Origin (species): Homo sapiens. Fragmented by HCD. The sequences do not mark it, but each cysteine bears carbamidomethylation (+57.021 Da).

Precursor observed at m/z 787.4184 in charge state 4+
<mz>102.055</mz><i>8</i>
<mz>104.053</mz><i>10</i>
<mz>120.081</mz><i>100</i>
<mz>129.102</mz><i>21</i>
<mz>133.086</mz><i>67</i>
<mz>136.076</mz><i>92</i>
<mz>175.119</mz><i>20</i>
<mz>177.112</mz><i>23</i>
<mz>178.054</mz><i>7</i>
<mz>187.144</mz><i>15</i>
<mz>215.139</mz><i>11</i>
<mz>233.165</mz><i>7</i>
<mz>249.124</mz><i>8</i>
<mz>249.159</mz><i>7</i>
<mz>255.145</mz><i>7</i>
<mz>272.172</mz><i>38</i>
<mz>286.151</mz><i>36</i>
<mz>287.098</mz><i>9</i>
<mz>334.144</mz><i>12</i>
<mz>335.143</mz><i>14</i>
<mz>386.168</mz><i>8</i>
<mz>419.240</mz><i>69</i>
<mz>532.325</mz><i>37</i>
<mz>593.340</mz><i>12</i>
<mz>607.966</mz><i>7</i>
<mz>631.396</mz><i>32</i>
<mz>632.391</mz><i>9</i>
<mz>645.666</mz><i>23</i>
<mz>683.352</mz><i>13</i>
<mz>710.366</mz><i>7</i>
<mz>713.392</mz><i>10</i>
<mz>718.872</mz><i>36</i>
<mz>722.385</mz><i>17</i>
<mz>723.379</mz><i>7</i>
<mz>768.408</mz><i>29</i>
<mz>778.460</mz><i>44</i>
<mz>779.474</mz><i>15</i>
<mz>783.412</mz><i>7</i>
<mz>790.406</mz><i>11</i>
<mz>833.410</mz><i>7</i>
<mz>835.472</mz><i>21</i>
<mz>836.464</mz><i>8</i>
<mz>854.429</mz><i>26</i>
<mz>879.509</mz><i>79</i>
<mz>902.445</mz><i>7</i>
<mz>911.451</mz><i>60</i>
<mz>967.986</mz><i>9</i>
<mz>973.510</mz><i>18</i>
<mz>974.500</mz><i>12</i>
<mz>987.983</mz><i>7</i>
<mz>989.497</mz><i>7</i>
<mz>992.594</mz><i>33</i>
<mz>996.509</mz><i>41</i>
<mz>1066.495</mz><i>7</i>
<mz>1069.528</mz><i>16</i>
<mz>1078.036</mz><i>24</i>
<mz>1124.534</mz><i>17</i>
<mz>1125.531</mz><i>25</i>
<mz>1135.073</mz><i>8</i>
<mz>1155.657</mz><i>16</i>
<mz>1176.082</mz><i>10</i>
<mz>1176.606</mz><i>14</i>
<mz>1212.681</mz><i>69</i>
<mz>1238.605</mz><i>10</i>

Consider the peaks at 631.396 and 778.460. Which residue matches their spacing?
Subtraction gives 147.064, which matches the residue mass of phenylalanine (F) (147.068).

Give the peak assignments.
175.119 y1 +R
272.172 y2 +P
419.240 y3 +F
532.325 y4 +L
631.396 y5 +V
778.460 y6 +F
879.509 y7 +T
992.594 y8 +I
1155.657 y9 +Y
1212.681 y10 +G
286.151 b2 +RE
593.340 b5 +PPL
722.385 b6 +E
835.472 b7 +L
683.352 b12 2+
718.872 b13 2+ +A
768.408 b14 2+ +V
854.429 b16 2+ +GD
911.451 b17 2+ +N
607.966 b17 3+
967.986 b18 2+ +I
645.666 b18 3+
996.509 b19 2+ +G
1078.036 b20 2+ +Y
790.406 b22 3+ +IT
255.145 y2-NH3
710.366 b13-NH3 2+
902.445 b17-H2O 2+
987.983 b19-NH3 2+
1069.528 b20-NH3 2+
187.144 int(IT-CO)
215.139 int(IT)
249.124 int(TF)
287.098 int(GDN)
386.168 int(VGDN)
102.055 E immonium
120.081 F immonium
136.076 Y immonium

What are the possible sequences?
REPPLELKDTDAAVGDNIGYITFVLFPR
How sure: secure